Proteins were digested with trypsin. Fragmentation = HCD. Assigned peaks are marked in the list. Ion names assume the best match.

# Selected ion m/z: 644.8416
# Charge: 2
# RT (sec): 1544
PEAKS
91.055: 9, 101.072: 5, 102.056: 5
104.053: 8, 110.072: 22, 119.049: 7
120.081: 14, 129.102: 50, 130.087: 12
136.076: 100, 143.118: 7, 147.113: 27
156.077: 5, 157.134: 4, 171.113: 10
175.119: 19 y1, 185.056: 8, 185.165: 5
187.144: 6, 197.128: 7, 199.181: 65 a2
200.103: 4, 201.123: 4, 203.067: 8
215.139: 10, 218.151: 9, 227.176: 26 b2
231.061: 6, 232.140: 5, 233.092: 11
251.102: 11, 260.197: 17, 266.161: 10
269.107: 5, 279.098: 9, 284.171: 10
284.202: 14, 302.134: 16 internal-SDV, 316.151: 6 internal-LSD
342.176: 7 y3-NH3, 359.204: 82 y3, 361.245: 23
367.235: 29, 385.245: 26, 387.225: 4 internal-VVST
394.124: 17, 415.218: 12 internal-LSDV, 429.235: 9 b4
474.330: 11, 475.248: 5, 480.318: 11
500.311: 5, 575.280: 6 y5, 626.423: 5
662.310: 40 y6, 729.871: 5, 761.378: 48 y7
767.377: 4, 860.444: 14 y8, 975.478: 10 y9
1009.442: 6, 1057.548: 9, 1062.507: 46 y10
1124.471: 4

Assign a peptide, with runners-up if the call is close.
LLSDVVSTDPSR
Certainty: 99%
Next best: nothing close

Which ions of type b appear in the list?
b2 and b4.

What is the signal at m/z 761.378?
Ion y7 is the peak at m/z 761.378: the last 7 residues (VSTDPSR), charge 1+.

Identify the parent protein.
Expressed conserved protein (EmuJ_000085500, A0A087VXT6), residues 307 to 318.